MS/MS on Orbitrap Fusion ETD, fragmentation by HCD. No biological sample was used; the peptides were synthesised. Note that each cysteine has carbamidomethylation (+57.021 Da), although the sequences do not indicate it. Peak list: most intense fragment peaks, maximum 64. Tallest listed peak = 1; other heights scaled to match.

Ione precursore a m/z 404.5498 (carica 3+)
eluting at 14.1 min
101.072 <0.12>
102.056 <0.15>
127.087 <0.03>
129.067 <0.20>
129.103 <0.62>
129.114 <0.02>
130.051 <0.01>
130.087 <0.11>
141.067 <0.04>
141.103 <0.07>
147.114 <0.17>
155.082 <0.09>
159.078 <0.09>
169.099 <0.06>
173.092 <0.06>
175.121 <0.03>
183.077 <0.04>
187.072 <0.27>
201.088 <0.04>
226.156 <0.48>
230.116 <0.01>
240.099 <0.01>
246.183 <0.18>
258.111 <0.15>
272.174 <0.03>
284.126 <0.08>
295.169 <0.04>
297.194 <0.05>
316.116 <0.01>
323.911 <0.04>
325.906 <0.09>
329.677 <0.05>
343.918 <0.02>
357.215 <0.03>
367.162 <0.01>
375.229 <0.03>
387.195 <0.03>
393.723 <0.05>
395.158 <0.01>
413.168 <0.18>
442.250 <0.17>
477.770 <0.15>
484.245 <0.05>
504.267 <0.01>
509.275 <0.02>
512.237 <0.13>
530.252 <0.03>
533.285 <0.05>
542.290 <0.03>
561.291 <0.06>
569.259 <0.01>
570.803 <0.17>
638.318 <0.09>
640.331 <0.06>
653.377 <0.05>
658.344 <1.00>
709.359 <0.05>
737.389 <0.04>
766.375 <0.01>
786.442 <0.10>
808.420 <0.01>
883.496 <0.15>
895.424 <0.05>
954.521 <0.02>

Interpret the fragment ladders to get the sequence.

The precursor ion (m/z 404.5498, charge 3+) has a neutral mass of 1210.628 Da.

y ladder (C-terminus first), start = water + proton (19.018):
y1 147.114: +128.096 = K
y2 246.183: +99.069 = V
y3 375.229: +129.046 = E
y4 504.267: +129.038 = E
y5 561.291: +57.024 = G
y6 658.344: +97.053 = P
y7 786.442: +128.098 = K
y8 883.496: +97.054 = P
y9 954.521: +71.025 = A
Final y -> MH+: 257.11 = a gap consistent with A + W, or E + Q

Series: b; read from: N-terminus; start: a proton (1.007):
b? 129.067: +128.060 = a gap consistent with Q, or A + G
b? 258.111: +129.044 = E

Putting the steps together: {128.060}EAPKPGEEVK. This is not a full sequence.

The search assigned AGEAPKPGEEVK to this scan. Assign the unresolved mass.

128.060 = AG (calculated 128.059)
The peptide's calculated mass is 1210.619 Da.

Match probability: 0.99
Explained peaks:
- 658.344: y6
- 129.103: y1-H2O
- 226.156: int(PK)
- 187.072: int(GE)
- 129.067: b2
- 246.183: y2
- 413.168: int(PGEE)
- 570.803: y11^2
- 147.114: y1
- 442.250: y8^2
- 883.496: y8
- 258.111: b3
- 477.770: y9^2
- 102.056: E immonium
- 512.237: int(PGEEV)
- 101.072: a2
- 130.087: y1-NH3
- 786.442: y7
- 155.082: int(PG)
- 159.078: int(GE-CO)
- 638.318: int(PKPGEE)
- 284.126: int(PGE)
- 141.103: int(AP-CO)
- 173.092: int(EA-CO)
- 640.331: y6-H2O
- 561.291: y5
- 169.099: int(AP)
- 393.723: y7^2
- 297.194: int(APK)
- 329.677: y6^2
- 201.088: int(EA)
- 183.077: int(EA-H2O)
- 542.290: y10^2
- 357.215: y3-H2O
- 127.087: int(PG-CO)
- 375.229: y3
- 954.521: y9
- 509.275: int(PKPGE)
- 316.116: int(GEE)
- 504.267: y4
- 230.116: a3
- 240.099: b3-H2O